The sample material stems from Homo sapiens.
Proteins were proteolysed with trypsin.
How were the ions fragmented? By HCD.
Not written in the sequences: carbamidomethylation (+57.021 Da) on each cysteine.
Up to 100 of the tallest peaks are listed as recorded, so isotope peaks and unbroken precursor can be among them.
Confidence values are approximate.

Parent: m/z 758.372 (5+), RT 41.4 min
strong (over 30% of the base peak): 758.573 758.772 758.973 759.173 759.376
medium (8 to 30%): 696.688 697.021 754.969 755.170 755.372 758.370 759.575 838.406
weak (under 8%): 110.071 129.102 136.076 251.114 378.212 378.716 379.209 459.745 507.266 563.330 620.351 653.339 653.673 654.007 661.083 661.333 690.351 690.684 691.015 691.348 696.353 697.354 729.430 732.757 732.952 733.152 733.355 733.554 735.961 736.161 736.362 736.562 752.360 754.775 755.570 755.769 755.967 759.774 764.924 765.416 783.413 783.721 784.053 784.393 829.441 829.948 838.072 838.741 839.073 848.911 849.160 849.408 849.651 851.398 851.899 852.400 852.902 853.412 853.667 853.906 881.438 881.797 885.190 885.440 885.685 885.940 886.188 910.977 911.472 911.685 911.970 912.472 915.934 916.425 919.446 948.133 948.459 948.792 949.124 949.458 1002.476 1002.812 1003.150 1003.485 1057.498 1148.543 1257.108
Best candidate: (ac)-AHKQIYYSDKYFDEHYEYRHVMLPRELSK [99%]
Molecular formula: C174H251N45O49S
Intensity explained: 62%
Source protein: Cyclin-dependent kinases regulatory subunit 2 (CKS2, P33552)
Annotated peaks: 729.430 (y6+); 764.924 (y12++); 829.441 (y13++); 910.977 (y14++); 653.339 (y15+++); 696.353 (y16+++); 783.721 (y18+++); 838.072 (y19+++); 948.133 (y22+++); 1002.476 (y23+++); 251.114 (b2+); 379.209 (b3+); 507.266 (b4+); 620.351 (b5+); 783.413 (b6+); 1148.543 (b9+); 851.398 (b13++); 129.102 (y1-H2O+); 754.775 (parent-H2O^5); 754.969 (parent-NH3^5); 758.370 (parent^5); 110.071 (Imm-H); 136.076 (Imm-Y); 653.673 (y15+++ iso1); 654.007 (y15+++ iso2); 696.688 (y16+++ iso1); 697.021 (y16+++ iso2); 697.354 (y16+++ iso3); 755.170 (parent-NH3^5 iso1); 755.372 (parent-NH3^5 iso2); 755.570 (parent-NH3^5 iso3); 758.573 (parent^5 iso1); 758.772 (parent^5 iso2); 758.973 (parent^5 iso3); 784.053 (y18+++ iso1); 784.393 (y18+++ iso2); 829.948 (y13++ iso1); 838.406 (y19+++ iso1); 838.741 (y19+++ iso2); 839.073 (y19+++ iso3); 851.899 (b13++ iso1); 852.400 (b13++ iso2); 852.902 (b13++ iso3); 911.472 (y14++ iso1); 911.970 (y14++ iso2); 912.472 (y14++ iso3); 948.459 (y22+++ iso1); 948.792 (y22+++ iso2); 949.124 (y22+++ iso3); 1002.812 (y23+++ iso1); 1003.150 (y23+++ iso2); 1003.485 (y23+++ iso3)